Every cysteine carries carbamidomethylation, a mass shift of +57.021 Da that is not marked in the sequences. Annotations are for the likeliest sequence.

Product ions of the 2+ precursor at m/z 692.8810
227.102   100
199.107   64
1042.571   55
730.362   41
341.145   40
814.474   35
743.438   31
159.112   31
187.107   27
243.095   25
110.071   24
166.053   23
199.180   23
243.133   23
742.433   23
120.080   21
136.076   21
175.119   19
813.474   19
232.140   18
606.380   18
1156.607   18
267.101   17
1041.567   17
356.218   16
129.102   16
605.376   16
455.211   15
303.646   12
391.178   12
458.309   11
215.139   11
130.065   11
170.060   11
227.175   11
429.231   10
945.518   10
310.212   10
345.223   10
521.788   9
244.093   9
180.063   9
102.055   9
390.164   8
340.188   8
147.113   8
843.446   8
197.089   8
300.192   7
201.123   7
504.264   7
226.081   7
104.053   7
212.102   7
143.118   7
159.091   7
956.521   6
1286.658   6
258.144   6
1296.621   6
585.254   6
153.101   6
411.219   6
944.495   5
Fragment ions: y1 +K 147.113, y3 +N(deam)E 391.178, y4 +L 504.264, y6 +PE 730.362, y7 +I 843.446, y8 +L 956.521, b2 +SV 187.107, b3 +L 300.192, b4 +E 429.231, y1-H2O 129.102, y2-H2O 258.144, b4-H2O 411.219, a2 159.112, immonium E 102.055
Likeliest peptide: SVLELIPELN(deam)EK
Match probability: 98%
PTMs: deamidation on N10; Molecular formula: C62H105N13O22; Precursor error: -1.6 ppm; From protein: Leucine-rich PPR motif-containing protein, mitochondrial (LRPPRC, P42704); Protein's organism: Homo sapiens; Measured neutral mass: 1383.747 Da

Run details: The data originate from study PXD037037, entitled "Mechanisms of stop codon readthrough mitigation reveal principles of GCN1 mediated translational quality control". The study's record names Caenorhabditis elegans and Homo sapiens. Proteins were cut into peptides with trypsin. Tandem mass spectra were obtained on Q Exactive HF by means of HCD fragmentation.